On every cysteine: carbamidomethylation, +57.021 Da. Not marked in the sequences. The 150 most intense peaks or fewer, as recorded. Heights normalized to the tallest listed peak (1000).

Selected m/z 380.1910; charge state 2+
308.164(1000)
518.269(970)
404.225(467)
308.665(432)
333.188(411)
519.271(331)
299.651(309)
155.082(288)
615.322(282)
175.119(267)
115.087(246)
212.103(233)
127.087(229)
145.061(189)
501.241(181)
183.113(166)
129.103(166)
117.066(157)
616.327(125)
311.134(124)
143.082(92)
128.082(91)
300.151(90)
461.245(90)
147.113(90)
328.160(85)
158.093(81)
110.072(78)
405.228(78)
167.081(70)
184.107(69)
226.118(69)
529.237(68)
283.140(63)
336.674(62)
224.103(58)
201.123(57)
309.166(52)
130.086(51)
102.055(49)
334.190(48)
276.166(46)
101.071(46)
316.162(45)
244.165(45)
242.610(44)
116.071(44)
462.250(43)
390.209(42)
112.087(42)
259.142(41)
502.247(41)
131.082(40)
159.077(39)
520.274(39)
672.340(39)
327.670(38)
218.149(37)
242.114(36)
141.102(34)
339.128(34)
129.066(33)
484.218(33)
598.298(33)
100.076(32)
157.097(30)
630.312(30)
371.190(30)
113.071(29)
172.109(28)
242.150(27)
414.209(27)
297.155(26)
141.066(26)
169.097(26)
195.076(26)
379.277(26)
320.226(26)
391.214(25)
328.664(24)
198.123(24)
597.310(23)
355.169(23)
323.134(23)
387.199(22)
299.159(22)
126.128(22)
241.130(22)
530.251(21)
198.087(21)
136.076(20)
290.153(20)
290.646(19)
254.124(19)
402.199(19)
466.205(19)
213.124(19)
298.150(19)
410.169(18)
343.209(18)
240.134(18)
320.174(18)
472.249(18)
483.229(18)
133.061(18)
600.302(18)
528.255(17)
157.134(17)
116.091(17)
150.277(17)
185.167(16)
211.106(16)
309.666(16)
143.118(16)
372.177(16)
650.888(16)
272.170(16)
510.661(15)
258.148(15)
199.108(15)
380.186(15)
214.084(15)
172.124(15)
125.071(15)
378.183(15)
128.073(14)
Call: SGPNAGTR (confidence 0.99)
Modifications: none
Monoisotopic mass: 758.3671 Da
Matched intensity: 72%
Backbone bonds with an ion: 7 of 7
Neutral mass: 758.367 Da
Peak annotations: 175.119 (y1); 276.166 (y2); 333.188 (y3); 404.225 (y4); 518.269 (y5); 615.322 (y6); 308.164 (y6^2); 672.340 (y7); 336.674 (y7^2); 145.061 (b2); 242.114 (b3); 484.218 (b6); 158.093 (y1-NH3); 259.142 (y2-NH3); 316.162 (y3-NH3); 387.199 (y4-NH3); 501.241 (y5-NH3); 597.310 (y6-H2O); 598.298 (y6-NH3); 299.159 (y6-H2O^2); 299.651 (y6-NH3^2); 327.670 (y7-H2O^2); 328.160 (y7-NH3^2); 224.103 (b3-H2O); 339.128 (b4-NH3); 410.169 (b5-NH3); 466.205 (b6-H2O); 117.066 (a2); 101.071 (internal-AG-CO); 127.087 (internal-GP-CO); 129.066 (internal-AG); 131.082 (internal-GT-CO); 141.066 (internal-GT-H2O); 155.082 (internal-GP); 159.077 (internal-GT); 184.107 (internal-PN-CO); 212.103 (internal-PN); 283.140 (internal-PNA); 112.087 (imm R-NH3); 300.151 (y6-NH3^2 iso1); 308.665 (y6^2 iso1); 309.166 (y6^2 iso2); 309.666 (y6^2 iso3); 328.664 (y7-NH3^2 iso1); 334.190 (y3 iso1); 405.228 (y4 iso1); 502.247 (y5-NH3 iso1); 519.271 (y5 iso1); 520.274 (y5 iso2); 616.327 (y6 iso1)

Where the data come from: enzyme=trypsin. MS instrument: Q Exactive HF | fragmentation: HCD.